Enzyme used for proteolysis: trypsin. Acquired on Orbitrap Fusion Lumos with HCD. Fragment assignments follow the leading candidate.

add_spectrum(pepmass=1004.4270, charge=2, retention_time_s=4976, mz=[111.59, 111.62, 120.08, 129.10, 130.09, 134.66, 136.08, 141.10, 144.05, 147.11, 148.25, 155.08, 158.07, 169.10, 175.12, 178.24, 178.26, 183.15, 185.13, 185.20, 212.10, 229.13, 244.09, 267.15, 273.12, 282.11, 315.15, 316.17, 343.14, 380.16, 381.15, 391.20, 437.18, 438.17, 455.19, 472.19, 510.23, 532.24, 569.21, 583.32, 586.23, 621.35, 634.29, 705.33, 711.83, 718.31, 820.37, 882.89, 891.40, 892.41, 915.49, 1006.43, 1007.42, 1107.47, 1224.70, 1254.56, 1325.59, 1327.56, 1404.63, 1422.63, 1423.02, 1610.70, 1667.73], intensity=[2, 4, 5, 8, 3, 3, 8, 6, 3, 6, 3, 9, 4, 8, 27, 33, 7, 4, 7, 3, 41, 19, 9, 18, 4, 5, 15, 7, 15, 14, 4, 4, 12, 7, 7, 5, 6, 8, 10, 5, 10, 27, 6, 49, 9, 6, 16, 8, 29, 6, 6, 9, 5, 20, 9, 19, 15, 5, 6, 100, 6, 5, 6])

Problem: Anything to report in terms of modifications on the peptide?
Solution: No.

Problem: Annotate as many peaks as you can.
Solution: y1 +R at 175.12 | y3 +TD at 391.20 | y5 +GW at 634.29 | y6 +A at 705.33 | y7 +D at 820.37 | y8 +A at 891.40 | y9 +D at 1006.43 | y10 +T at 1107.47 | y11 +F at 1254.56 | y12 +A at 1325.59 | y13 +P at 1422.63 | y13(2+) at 711.83 | y15 +GM at 1610.70 | y16 +G at 1667.73 | y17(2+) +P at 882.89 | b2 +EN at 244.09 | b5 +PGG at 455.19 | b6 +M at 586.23 | y2-NH3 at 273.12 | y13-H2O at 1404.63 | b4-H2O at 380.16 | b4-NH3 at 381.15 | b5-H2O at 437.18 | b5-NH3 at 438.17 | b6-NH3 at 569.21 | int. PA-CO at 141.10 | int. PG at 155.08 | int. PA at 169.10 | int. NP at 212.10 | int. PAF at 316.17 | int. PGGM at 343.14 | int. PAFTD at 532.24 | imm F at 120.08

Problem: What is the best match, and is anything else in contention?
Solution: ENPGGMPAFTDADAGWTDR (99%)